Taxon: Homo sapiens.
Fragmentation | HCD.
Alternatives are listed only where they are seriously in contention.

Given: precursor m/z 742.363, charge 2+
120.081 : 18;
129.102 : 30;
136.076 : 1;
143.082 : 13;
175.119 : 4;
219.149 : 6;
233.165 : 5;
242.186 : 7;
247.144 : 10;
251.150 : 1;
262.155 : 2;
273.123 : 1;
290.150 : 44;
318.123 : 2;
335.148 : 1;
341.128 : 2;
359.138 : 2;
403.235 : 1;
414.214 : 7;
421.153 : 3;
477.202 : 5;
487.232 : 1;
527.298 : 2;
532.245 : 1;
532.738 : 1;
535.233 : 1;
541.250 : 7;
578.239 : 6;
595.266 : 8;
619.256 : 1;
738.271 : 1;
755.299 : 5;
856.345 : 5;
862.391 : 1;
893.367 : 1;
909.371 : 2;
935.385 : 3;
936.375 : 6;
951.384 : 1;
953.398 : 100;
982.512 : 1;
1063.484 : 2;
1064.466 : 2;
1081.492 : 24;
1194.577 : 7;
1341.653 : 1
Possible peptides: {"[Carbamyl]-VFIKPTC[Carbamidomethyl]PYC[Carbamidomethyl]R": "near certain"}
Modifications: carbamylation on the N-terminus, carbamidomethylation on C7 and carbamidomethylation on C10; Formula: C66H102N18O17S2; Theoretical neutral mass: 1482.7112 Da; Matched intensity: 80%; Protein match: Glutaredoxin-1 (GLRX, P35754); Location: 17-27; Order not shown by the fragments: P8-Y9
Peak identities:
- imm(F), 120.081
- imm(Y), 136.076
- b1, 143.082
- y1, 175.119
- int. IK, 242.186
- a2, 262.155
- b2, 290.150
- y2-NH3, 318.123
- y2, 335.148
- int. PTC[Carbamidomethyl]-H2O, 341.128
- int. PTC[Carbamidomethyl], 359.138
- b3, 403.235
- int. C[Carbamidomethyl]PY, 421.153
- y7 2+, 477.202
- int. KPTC[Carbamidomethyl], 487.232
- y8-H2O 2+, 532.245
- y8-NH3 2+, 532.738
- y8 2+, 541.250
- y4-NH3, 578.239
- y4, 595.266
- int. PTC[Carbamidomethyl]PY, 619.256
- y5-NH3, 738.271
- y5, 755.299
- y6, 856.345
- y7-H2O, 935.385
- y7-NH3, 936.375
- y7, 953.398
- y8-H2O, 1063.484
- y8-NH3, 1064.466
- y8, 1081.492
- y9, 1194.577
- y10, 1341.653